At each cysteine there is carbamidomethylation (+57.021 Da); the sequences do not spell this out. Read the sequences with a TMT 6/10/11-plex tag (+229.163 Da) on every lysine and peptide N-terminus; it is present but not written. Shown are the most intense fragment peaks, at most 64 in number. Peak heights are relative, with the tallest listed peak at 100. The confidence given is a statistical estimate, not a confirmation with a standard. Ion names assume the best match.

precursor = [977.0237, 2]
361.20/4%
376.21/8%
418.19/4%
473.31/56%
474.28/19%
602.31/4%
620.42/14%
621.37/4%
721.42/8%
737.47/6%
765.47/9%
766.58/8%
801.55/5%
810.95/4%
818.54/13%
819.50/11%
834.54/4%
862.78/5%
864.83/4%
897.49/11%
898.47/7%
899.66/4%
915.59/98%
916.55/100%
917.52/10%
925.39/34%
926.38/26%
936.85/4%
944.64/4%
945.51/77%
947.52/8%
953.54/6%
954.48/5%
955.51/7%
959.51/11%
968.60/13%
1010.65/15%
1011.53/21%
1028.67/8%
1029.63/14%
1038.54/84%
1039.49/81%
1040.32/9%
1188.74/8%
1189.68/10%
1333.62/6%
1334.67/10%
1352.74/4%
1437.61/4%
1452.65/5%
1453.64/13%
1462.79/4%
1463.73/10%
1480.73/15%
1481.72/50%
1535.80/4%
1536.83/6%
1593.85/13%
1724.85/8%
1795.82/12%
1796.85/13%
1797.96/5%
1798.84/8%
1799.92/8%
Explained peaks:
  376.21 y1
  473.31 y2
  620.42 y3
  721.42 y4
  818.54 y5
  915.59 y6
  1028.67 y7
  1188.74 y8
  1535.80 y11
  361.20 b1
  418.19 b2
  602.31 b4
  765.47 b5
  925.39 b6
  1038.54 b7
  1333.62 b10
  1480.73 b11
  801.55 y5-NH3
  1010.65 y7-H2O
  1011.53 y7-NH3
  1334.67 y9-NH3
  1462.79 b11-H2O
  1463.73 b11-NH3
  737.47 a5
  1452.65 a11
  897.49 a6 or y6-H2O
  474.28 y2 isotope
  621.37 y3 isotope
Best candidate: MGPSYCLPPTFPK
How sure: high
Modified residues: only the fixed ones; Formula: C85[13C]8H143N17[15N]2O22S2; Matched intensity: 46%; Bonds covered: 11 of 12; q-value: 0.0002; From protein: Phosphoribosylformylglycinamidine synthase (PFAS, O15067); Position in protein: 1039-1051; Neutral mass: 1952.033 Da; Order taken from the database: P3-S4

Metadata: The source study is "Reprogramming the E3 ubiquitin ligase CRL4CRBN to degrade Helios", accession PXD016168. Taxonomy: Homo sapiens. Sample details: run type: fraction series; strain: Jurkat; material: cells; health: T-cell acute lymphoblastic leukemia cell line; time: 4 hours; tmt channels: vehicle (DMSO) x3, ALV1 1 µM, ALV2 1 µM; fraction: 7. The digestion used trypsin. Instrument and fragmentation method: Orbitrap Fusion Lumos, CID. Fragment m/z values are accurate only to about 0.5.